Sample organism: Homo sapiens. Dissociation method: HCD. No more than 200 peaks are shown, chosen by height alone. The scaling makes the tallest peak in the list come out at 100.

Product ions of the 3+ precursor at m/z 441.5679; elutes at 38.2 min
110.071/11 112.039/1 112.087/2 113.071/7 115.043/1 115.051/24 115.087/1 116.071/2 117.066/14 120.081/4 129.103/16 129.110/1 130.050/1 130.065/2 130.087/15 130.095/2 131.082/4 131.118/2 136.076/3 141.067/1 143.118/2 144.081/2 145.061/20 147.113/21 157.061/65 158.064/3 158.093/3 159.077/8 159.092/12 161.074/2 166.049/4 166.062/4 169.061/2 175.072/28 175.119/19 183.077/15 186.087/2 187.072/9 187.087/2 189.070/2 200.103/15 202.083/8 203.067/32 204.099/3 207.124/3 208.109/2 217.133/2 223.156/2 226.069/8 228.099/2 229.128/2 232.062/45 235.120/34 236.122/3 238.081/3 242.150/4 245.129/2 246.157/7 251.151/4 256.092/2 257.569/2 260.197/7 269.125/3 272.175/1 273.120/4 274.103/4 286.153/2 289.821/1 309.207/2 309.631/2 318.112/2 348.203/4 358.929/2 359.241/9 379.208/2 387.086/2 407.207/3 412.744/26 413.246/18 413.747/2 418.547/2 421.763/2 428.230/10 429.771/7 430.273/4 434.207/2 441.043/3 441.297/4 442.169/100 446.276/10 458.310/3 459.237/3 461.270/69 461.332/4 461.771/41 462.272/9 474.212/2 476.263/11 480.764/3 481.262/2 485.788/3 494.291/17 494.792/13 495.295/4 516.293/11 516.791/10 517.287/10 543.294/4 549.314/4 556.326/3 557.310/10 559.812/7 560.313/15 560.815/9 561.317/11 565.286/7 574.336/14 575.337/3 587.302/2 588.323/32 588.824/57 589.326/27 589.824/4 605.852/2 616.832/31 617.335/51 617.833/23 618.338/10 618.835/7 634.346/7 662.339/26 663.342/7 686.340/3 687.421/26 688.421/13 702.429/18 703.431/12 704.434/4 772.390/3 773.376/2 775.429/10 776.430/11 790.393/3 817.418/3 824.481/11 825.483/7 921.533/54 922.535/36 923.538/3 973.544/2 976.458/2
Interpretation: SDAQPHIQWLK, probability 50%; else SDAQPHIQWIK, probability 50%
I/L variants: identical fragment masses.
Measured neutral mass: 1321.682 Da
Ion assignments under the best match:
461.270 y7(2+)
921.533 y7
461.771 y7(2+) iso1
922.535 y7 iso1
203.067 b2
175.072 a2
662.339 int(PHIQW)
687.421 y5
412.744 y6(2+)
147.113 y1
413.246 y6(2+) iso1
129.103 y1-H2O
130.087 y1-NH3
574.336 y4
688.421 y5 iso1
159.092 immonium W
824.481 y6
110.071 immonium H
476.263 int(QPHI)
775.429 int(PHIQWL)
446.276 y3
428.230 int(IQW)
557.310 y4-NH3
462.272 y7(2+) iso2
825.483 y6 iso1
663.342 int(PHIQW) iso1
565.286 int(HIQW)
260.197 y2
348.203 int(PHI)
274.103 b3
575.337 y4 iso1
923.538 y7 iso2
556.326 y4-H2O
413.747 y6(2+) iso2
256.092 b3-H2O
379.208 int(HIQ)